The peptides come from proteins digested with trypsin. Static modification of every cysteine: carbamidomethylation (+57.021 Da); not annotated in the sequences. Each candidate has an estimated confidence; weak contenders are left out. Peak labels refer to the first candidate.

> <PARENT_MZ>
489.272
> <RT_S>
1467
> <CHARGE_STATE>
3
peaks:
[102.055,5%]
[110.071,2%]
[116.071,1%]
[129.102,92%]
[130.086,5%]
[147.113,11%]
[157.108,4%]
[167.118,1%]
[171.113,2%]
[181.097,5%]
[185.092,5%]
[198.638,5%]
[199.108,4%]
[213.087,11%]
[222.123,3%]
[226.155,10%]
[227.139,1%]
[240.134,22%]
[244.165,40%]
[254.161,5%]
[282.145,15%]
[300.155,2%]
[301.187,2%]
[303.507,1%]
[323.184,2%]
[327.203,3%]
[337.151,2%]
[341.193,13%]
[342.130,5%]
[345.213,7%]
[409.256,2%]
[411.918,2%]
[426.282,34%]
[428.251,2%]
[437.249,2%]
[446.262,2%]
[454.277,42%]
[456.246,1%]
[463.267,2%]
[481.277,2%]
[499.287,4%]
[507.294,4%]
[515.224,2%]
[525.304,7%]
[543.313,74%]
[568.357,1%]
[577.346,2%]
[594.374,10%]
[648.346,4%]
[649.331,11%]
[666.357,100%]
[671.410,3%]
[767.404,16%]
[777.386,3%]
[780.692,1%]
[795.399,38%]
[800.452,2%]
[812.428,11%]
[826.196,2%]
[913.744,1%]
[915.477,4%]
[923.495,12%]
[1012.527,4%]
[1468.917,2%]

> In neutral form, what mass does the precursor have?
1464.794 Da, which is the difference m/z − 1.00728 multiplied by 3.

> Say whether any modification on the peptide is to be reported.
Nope.

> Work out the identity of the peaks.
147.11 y(1); 244.17 y(2); 345.21 y(3); 446.26 y(4); 543.31 y(5); 671.41 y(6); 800.45 y(7); 915.48 y(8); 1012.53 y(9); 254.16 b(2); 341.19 b(3); 454.28 b(4); 666.36 b(6); 795.40 b(7); 923.50 b(8); 129.10 y(1)-H2O; 130.09 y(1)-NH3; 226.16 y(2)-H2O; 227.14 y(2)-NH3; 327.20 y(3)-H2O; 428.25 y(4)-H2O; 525.30 y(5)-H2O; 323.18 b(3)-H2O; 437.25 b(4)-NH3; 648.35 b(6)-H2O; 649.33 b(6)-NH3; 777.39 b(7)-H2O; 426.28 a(4); 767.40 a(7); 171.11 internal PT-CO; 181.10 internal PT-H2O; 185.09 internal PS; 199.11 internal PT; 213.09 internal PD; 282.15 internal PTT-H2O; 300.16 internal PTT; 342.13 internal PDE; 456.25 internal EKPT; 102.06 imm. E

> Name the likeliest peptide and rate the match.
RPSIPDEKPTTPK - 99%

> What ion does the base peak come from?
m/z 666.357 is labelled b(6), which refers to the first 6 residues (RPSIPD), charge 1+.

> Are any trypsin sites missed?
No missed sites.

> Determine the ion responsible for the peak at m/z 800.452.
The peak at m/z 800.452 comes from y(7), that is, the last 7 residues (EKPTTPK), charge 1+.